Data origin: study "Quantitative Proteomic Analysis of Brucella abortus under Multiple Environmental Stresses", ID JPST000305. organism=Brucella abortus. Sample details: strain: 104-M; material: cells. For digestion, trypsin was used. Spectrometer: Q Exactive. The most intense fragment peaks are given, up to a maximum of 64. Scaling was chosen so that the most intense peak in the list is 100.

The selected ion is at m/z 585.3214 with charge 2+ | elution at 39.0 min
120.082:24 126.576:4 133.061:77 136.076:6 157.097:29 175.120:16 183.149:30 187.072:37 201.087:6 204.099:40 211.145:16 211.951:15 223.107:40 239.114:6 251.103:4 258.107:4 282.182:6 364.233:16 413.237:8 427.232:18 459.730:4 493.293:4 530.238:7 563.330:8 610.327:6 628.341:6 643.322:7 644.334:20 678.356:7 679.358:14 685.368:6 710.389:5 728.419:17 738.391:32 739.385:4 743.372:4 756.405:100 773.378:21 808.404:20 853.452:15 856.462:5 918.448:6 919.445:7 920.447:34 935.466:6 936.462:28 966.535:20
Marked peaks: {"133.061": "y1 +N", "204.099": "y2 +A", "364.233": "b3 +LLH", "628.341": "b5 +TY", "685.368": "b6 +G", "756.405": "b7 +A", "853.452": "b8 +P", "427.232": "b8(2+)", "966.535": "b9 +I", "187.072": "y2-NH3", "610.327": "b5-H2O", "738.391": "b7-H2O", "183.149": "internal PI-CO", "211.145": "internal PI", "239.114": "internal HT", "282.182": "internal API", "136.076": "Imm-Y"}
Proposed sequence: LLHTYGAPIAN, 99%
PTMs: none
Molecular formula: C54H84N14O15
Calculated monoisotopic mass: 1168.6241 Da
Mass error: +3.6 ppm
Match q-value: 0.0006
Termini: one end was not made by the enzyme